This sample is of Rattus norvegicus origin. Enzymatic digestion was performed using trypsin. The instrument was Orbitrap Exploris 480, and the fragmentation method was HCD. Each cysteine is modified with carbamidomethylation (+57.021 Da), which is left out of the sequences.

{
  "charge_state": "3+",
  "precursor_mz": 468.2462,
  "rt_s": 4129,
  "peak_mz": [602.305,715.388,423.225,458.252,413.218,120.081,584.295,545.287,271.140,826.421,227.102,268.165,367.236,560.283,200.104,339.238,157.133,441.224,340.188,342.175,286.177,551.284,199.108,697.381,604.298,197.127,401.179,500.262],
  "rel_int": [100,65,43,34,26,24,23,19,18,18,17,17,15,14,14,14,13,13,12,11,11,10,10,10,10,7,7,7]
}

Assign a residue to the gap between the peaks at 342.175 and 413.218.
The spacing of 71.043 matches alanine (A), whose residue mass is 71.037.

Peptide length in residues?
It contains 13 residues.

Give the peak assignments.
458.25: y3, 545.29: y4, 602.31: y5, 715.39: y6, 271.14: b3, 342.18: b4, 413.22: b5, 560.28: b6, 441.22: y3-NH3, 584.30: y5-H2O, 697.38: y6-H2O, 826.42: y7-NH3, 200.10: internal AQ, 120.08: F immonium

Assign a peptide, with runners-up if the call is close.
AAQAAFQLGSPWR
Probability: 0.99

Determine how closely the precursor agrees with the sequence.
Calculated m/z: 468.2457; error: +1.0 ppm.

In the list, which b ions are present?
b3, b4, b5 and b6.